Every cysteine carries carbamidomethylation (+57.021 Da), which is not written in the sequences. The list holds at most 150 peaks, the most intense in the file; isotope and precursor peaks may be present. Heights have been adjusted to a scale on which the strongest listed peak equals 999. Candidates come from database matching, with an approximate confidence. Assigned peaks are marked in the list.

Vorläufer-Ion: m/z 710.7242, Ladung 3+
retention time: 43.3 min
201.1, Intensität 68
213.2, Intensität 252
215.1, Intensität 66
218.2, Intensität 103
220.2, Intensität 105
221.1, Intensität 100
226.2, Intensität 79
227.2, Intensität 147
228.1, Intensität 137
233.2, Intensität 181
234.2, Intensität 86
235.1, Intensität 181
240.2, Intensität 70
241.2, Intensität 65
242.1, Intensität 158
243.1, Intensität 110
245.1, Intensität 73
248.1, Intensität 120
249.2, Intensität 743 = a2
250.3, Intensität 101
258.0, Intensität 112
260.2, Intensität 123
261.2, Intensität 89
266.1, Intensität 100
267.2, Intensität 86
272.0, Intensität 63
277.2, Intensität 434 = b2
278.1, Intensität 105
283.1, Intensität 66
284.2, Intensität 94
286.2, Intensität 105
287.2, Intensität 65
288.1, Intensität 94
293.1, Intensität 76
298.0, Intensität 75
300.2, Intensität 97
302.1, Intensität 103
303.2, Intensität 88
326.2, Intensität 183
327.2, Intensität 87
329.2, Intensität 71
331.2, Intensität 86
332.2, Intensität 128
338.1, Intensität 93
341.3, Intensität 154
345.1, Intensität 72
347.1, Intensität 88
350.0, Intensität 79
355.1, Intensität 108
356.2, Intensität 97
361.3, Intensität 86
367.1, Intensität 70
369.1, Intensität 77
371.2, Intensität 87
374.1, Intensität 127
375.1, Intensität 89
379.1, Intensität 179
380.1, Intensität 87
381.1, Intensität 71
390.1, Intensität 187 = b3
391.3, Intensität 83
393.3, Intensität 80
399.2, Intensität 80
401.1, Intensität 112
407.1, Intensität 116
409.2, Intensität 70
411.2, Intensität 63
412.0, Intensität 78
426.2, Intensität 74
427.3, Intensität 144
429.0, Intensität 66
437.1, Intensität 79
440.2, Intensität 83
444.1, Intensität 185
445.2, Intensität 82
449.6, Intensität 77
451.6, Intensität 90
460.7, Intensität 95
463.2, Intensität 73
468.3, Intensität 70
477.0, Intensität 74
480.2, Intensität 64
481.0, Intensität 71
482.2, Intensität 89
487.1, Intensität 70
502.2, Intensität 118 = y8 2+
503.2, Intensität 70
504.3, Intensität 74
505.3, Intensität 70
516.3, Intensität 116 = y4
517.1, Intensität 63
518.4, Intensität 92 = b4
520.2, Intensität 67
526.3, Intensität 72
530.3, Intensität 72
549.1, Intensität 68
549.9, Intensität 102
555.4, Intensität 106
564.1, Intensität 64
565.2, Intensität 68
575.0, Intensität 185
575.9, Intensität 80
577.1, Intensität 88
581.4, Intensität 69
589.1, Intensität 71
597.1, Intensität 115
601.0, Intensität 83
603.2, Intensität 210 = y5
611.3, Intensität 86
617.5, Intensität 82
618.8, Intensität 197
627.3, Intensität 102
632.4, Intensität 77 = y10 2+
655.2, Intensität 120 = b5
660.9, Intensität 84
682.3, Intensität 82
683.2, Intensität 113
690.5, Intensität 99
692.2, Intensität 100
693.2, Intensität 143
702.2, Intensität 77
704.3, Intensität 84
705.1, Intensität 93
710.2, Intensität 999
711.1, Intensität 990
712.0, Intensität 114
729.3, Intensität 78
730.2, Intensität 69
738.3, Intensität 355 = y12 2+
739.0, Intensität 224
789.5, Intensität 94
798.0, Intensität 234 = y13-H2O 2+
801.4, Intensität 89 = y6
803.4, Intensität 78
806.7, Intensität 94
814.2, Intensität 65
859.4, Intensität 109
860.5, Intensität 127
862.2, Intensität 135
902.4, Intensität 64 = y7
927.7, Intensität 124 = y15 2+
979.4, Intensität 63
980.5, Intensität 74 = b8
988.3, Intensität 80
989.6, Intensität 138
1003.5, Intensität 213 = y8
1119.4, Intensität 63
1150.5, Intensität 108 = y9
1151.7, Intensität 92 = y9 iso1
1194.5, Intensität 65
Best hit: YILQHPDIFTTK[Butyryl]SLVER (prob. 0.80)

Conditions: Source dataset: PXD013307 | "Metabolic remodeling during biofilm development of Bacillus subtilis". Sample species: Bacillus subtilis subsp. subtilis NCIB 3610 = ATCC 6051 = DSM 10. Protease: trypsin. How were the ions fragmented? By HCD. Low-resolution MS/MS; allow 0.5 m/z on fragment masses.